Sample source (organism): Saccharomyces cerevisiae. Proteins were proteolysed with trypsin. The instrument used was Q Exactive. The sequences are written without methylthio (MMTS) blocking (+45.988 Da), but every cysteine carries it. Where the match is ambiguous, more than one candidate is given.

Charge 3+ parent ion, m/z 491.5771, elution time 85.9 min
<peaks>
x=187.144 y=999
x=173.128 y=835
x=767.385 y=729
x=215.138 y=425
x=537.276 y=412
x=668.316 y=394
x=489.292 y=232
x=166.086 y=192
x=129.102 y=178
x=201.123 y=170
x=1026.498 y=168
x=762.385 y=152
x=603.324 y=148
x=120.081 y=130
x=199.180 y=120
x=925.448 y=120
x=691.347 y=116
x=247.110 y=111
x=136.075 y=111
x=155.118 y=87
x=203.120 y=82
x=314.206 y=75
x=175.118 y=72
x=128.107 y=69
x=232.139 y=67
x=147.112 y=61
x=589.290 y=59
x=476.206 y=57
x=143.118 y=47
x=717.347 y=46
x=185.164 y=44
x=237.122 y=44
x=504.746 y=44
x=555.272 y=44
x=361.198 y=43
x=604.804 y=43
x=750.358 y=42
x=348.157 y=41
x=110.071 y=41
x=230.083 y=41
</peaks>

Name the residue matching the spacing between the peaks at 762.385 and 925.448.
It works out to 163.063, which fits tyrosine (Y) (residue mass 163.063).

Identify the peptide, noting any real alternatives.
SIVM[Oxidation]TYASDWRK
Confidence in the match: 99%
Close rivals: none in contention

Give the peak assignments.
147.112 → y1
489.292 → y3
691.347 → y5
762.385 → y6
925.448 → y7
1026.498 → y8
201.123 → b2
129.102 → y1-18
504.746 → y8-18^2
173.128 → a2
348.157 → VM[Oxidation]T internal
136.075 → imm Y

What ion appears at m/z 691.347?
m/z 691.347 is due to y5, that is, the last 5 residues (SDWRK), charge 1+.